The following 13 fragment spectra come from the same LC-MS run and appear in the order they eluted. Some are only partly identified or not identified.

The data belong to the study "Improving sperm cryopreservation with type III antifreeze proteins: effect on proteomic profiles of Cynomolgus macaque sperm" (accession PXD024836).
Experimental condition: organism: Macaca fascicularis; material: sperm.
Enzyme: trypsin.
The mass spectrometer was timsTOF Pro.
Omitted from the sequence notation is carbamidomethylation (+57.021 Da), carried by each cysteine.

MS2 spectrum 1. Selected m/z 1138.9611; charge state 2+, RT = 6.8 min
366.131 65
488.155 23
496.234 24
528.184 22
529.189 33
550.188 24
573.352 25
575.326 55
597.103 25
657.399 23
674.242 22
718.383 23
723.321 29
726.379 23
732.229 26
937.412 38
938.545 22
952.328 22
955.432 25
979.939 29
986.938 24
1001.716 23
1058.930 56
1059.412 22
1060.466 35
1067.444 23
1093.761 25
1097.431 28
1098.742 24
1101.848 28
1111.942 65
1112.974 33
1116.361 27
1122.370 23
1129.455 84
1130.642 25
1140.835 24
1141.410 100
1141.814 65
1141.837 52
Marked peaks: none
Interpretation: unidentified
Precursor neutral mass: 2275.908 Da

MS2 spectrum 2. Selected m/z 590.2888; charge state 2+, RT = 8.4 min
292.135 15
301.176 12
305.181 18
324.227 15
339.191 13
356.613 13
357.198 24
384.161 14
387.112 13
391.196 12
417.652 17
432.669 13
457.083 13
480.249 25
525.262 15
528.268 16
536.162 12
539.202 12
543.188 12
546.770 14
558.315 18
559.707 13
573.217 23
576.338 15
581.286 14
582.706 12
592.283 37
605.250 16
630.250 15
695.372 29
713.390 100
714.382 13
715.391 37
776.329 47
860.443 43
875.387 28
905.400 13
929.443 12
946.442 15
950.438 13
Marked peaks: 305.181 (y(3) +ASK) | 576.338 (y(6) +ATV) | 713.390 (y(7) +H) | 357.198 (y(7)²⁺) | 860.443 (y(8) +F) | 546.770 (y(10)²⁺ +TM) | 776.329 (b(7)) | 875.387 (b(8) +V) | 946.442 (b(9) +A) | 558.315 (y(6)-H2O) | 695.372 (y(7)-H2O) | 292.135 (a(3)) | 581.286 (precursor-H2O²⁺)
Interpretation: STMFHATVASK, 80%
Precursor neutral mass: 1178.563 Da

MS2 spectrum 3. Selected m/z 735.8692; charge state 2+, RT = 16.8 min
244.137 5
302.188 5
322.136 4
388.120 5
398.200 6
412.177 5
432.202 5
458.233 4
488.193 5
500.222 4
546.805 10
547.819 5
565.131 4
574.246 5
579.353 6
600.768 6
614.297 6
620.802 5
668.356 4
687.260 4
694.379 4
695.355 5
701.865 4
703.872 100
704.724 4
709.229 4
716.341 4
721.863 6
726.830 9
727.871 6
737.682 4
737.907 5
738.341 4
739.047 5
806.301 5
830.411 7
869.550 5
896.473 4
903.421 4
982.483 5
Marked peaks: 830.411 (y(7))
Interpretation: QLQAAERGDAQQR, 60%
Precursor neutral mass: 1469.724 Da

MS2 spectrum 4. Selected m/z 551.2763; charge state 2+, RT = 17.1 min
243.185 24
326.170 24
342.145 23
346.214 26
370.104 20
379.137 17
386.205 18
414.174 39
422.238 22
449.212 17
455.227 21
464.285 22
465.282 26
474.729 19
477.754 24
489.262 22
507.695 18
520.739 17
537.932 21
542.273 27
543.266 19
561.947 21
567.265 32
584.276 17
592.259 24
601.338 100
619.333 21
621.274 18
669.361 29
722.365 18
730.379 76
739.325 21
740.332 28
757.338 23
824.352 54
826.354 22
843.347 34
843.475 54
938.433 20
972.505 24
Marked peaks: 464.285 (y(4)) | 601.338 (y(5) +H) | 730.379 (y(6) +E) | 843.475 (y(7) +I) | 422.238 (y(7)²⁺) | 972.505 (y(8) +E) | 477.754 (y(8)-H2O²⁺) | 824.352 (b(7)-H2O) | 542.273 (precursor-H2O²⁺) | 414.174 (int EHF)
Interpretation: EEIEHFGIK, 90%
Theoretical neutral mass: 1100.5502 Da; Precursor error: -11.0 ppm; Precursor neutral mass: 1100.538 Da

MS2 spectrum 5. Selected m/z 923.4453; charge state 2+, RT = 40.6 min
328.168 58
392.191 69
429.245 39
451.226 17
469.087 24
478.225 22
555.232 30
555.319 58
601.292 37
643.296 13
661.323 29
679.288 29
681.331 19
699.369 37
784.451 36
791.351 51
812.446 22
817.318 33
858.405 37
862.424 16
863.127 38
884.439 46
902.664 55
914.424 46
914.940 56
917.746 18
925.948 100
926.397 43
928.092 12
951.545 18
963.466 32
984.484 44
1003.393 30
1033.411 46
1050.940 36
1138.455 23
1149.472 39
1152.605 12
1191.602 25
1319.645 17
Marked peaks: 392.191 (y(4)) | 862.424 (y(9)) | 555.319 (b(6)) | 812.446 (b(9) +TGV) | 984.484 (b(11) +GD) | 858.405 (y(19)-NH3²⁺) | 784.451 (a(9)) | 914.940 (precursor-NH3²⁺)
Interpretation: IPGISSTGVGDGGNELGMGK, 25%
Precursor neutral mass: 1844.876 Da

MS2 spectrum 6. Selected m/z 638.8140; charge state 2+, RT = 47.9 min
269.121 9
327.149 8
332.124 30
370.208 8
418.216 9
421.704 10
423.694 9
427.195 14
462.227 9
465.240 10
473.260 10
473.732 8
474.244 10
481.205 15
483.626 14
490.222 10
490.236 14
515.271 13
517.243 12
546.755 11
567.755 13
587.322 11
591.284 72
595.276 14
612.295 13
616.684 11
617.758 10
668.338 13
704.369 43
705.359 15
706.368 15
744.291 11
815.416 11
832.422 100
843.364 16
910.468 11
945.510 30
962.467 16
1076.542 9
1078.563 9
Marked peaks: 490.236 (y(3) +EWR) | 591.284 (y(4) +T) | 704.369 (y(5) +I) | 832.422 (y(6) +Q) | 945.510 (y(7) +L) | 473.260 (y(7)²⁺) | 1076.542 (y(8) +M) | 332.124 (b(3) +EAM) | 427.195 (b(4)-H2O) | 668.338 (b(6)-H2O)
Interpretation: EAMLQITEWR, 98%
Theoretical neutral mass: 1275.6282 Da; Precursor error: -11.5 ppm; Precursor neutral mass: 1275.613 Da

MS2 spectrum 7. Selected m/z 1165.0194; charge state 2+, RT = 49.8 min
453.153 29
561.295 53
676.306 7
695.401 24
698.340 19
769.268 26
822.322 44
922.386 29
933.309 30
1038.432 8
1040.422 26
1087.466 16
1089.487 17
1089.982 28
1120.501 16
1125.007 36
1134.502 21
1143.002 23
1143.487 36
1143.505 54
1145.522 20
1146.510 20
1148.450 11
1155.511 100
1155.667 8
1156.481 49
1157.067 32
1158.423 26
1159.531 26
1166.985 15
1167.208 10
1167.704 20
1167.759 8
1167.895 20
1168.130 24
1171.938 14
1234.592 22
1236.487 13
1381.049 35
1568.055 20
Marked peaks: none
Interpretation: no confident match
Precursor neutral mass: 2328.024 Da

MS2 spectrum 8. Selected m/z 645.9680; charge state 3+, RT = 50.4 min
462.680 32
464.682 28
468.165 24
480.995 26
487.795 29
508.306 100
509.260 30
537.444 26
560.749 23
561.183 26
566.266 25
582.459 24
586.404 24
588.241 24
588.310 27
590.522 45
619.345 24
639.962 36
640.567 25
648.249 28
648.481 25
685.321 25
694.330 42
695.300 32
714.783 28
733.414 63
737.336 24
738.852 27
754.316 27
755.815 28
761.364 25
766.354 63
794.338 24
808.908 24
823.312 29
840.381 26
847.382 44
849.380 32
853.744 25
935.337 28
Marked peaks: none
Interpretation: not identified
Precursor neutral mass: 1934.882 Da

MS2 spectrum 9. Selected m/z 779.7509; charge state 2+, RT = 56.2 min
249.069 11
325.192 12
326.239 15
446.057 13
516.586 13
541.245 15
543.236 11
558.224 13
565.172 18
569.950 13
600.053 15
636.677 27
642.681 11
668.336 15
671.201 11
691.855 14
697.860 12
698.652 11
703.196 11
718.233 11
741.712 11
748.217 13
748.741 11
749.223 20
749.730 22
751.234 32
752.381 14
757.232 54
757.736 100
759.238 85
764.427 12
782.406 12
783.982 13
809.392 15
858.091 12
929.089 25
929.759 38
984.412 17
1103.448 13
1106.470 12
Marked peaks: none
Interpretation: none found
Precursor neutral mass: 1557.487 Da

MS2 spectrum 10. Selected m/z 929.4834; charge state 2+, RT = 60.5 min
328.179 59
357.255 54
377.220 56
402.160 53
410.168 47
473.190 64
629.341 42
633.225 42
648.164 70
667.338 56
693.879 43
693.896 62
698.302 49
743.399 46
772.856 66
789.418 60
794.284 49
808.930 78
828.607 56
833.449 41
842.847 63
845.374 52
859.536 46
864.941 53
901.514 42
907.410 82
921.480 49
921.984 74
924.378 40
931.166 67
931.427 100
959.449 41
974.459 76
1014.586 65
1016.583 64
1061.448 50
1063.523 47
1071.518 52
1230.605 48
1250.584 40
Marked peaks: none
Interpretation: none found
Precursor neutral mass: 1856.952 Da

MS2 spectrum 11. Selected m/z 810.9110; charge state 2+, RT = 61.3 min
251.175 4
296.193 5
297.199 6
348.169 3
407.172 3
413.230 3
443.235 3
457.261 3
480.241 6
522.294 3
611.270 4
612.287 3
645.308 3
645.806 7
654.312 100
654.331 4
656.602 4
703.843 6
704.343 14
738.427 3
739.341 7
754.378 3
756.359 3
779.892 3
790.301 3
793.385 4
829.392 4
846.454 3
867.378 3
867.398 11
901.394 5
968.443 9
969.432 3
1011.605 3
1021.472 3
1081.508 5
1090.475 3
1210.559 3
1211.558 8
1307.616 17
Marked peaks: none
Interpretation: no confident match
Precursor neutral mass: 1619.807 Da

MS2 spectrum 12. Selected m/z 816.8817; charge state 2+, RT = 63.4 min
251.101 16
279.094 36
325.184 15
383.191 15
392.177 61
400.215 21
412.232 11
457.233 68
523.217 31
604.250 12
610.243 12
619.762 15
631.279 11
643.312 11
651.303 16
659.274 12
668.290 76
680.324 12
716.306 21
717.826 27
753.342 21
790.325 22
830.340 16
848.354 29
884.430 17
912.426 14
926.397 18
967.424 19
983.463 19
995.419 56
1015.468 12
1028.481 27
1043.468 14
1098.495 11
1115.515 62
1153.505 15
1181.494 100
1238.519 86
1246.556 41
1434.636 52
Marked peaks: none
Interpretation: not identified
Precursor neutral mass: 1631.749 Da

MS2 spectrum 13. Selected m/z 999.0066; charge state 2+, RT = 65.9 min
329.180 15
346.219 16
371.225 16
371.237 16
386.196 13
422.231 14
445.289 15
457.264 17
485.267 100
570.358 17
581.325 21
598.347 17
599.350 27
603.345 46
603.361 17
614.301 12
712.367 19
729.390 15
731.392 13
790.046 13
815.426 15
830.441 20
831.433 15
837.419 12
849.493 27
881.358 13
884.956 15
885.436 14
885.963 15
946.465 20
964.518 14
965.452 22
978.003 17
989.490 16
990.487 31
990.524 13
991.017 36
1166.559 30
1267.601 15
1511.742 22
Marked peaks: 885.436 (y(14)²⁺) | 599.350 (b(5)) | 581.325 (b(5)-H2O) | 712.367 (b(6)-H2O) | 990.487 (precursor-NH3²⁺)
Interpretation: KVIEEMNTSFWKSIER, 50%
Precursor neutral mass: 1995.999 Da